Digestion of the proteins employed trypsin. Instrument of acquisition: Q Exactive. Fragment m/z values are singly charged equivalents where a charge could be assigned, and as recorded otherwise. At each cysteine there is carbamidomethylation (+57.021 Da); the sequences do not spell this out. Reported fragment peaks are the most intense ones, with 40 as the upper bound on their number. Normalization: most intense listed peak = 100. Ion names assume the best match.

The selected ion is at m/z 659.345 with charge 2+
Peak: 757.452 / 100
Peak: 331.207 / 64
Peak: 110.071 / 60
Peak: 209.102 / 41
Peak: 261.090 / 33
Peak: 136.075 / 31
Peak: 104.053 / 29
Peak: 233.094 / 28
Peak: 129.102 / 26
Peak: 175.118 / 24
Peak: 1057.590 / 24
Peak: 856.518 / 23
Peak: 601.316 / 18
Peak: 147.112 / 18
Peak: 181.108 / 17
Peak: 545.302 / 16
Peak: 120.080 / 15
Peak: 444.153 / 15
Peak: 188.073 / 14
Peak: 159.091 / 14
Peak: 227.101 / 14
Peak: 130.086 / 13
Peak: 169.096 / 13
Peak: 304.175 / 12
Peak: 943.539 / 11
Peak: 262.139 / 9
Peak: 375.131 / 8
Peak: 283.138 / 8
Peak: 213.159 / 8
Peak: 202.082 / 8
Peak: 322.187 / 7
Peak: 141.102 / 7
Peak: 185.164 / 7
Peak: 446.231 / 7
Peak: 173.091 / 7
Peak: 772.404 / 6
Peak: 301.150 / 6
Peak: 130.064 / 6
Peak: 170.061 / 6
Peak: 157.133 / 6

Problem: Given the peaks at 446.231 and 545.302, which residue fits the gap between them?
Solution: Spacing 99.071 -> valine (V), residue mass 99.068.

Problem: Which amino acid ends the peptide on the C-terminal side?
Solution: R, that is, arginine.

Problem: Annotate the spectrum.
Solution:
175.118 y1
331.207 y3
446.231 y4
545.302 y5
757.452 y7
856.518 y8
943.539 y9
1057.590 y10
261.090 b2
375.131 b3
444.153 b4-H2O
233.094 a2
185.164 internal VI-CO
202.082 internal NS
213.159 internal VI
283.138 internal NSV-H2O
301.150 internal NSV
104.053 imm(M)

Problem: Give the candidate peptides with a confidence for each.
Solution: MENSVVIVDGVR
Confidence: near certain
Lower-ranked matches: n/a

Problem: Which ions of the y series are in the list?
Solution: y1, y3, y4, y5, y7, y8, y9 and y10.

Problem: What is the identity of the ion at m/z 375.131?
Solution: m/z 375.131: b3, the first 3 residues (MEN), charge 1+.

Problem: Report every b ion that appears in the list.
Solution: b2 and b3.